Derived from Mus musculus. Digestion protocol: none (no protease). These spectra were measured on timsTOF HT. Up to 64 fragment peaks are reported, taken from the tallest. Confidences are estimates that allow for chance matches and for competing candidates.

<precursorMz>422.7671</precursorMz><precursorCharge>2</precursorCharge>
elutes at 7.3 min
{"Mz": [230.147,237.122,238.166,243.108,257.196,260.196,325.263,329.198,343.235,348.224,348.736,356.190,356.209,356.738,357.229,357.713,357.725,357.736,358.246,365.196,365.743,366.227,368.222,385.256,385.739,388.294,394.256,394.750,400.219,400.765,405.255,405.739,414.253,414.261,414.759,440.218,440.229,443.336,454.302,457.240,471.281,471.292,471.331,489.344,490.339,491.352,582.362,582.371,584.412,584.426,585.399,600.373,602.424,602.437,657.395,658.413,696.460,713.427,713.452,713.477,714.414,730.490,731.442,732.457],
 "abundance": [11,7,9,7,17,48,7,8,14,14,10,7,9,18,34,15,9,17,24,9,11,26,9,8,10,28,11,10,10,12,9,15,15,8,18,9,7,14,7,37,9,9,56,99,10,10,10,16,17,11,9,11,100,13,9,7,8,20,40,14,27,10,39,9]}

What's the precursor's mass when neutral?
First m/z − 1.00728, then × 2: 843.520 Da.

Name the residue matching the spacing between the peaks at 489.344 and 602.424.
Taking the difference yields 113.080, in agreement with leucine or isoleucine (L/I), residue mass 113.084.

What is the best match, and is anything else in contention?
* GGQLTKKL (99%)

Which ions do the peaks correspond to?
- 602.424: y5
- 489.344: y4
- 471.331: y4-H2O
- 260.196: y2
- 713.452: y6-NH3
- 457.240: b5
- 357.229: y6-NH3 2+
- 388.294: y3
- 358.246: internal TKK
- 713.427: b7
- 356.738: y6-H2O 2+
- 584.412: y5-H2O
- 257.196: internal KK
- 414.253: precursor-NH3 2+
- 343.235: internal LTK
- 394.256: y7 2+
- 365.743: y6 2+
- 385.739: y7-NH3 2+
- 400.219: internal GQLT
- 730.490: y6
- 471.292: internal QLTK
- 585.399: y5-NH3
- 440.218: b5-NH3
- 385.256: y7-H2O 2+
- 243.108: b3
- 356.190: b4

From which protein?
Mitochondrial disaggregase (Clpb, Q60649), residues 406 to 413.